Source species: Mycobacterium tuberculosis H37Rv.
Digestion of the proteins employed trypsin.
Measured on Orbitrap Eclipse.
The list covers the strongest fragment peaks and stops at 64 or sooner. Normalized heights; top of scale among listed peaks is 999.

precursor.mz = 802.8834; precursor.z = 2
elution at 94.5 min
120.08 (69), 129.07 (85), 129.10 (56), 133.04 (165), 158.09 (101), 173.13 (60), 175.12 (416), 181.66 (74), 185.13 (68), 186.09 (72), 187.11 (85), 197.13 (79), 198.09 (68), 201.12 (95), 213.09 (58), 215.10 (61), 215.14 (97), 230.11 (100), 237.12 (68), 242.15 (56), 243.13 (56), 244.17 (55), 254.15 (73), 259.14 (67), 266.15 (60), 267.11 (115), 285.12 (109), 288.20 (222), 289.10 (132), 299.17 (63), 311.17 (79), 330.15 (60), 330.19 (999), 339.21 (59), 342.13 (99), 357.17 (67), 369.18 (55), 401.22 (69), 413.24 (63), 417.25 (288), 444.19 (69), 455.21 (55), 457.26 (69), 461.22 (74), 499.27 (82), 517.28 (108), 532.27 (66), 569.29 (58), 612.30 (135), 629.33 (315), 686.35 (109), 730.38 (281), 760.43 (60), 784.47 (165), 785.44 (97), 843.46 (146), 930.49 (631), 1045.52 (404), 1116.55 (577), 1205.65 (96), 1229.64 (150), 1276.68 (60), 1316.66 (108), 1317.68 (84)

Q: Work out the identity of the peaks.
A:
y1	175.12
y2	288.20
y3	417.25
y5	629.33
y6	730.38
y7	843.46
y8	930.49
y9	1045.52
y10	1116.55
y11	1229.64
y12	1316.66
b2	129.07
b3	289.10
y1-17	158.09
y5-17	612.30
SL-28 internal	173.13
LA internal	185.13
IT-18 internal	197.13
SL internal	201.12
PD internal	213.09
IT internal	215.14
EL internal	243.13
PDE internal	342.13
imm. C(cam)	133.04

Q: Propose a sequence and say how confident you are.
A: AGC(cam)SLADSITPDELR (near certain)

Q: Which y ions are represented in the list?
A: y1, y2, y3, y5, y6, y7, y8, y9, y10, y11 and y12.

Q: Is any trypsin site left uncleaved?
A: No, none.

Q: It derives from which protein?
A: Quinolinate synthase (nadA, P9WJK1), residues 112 to 126.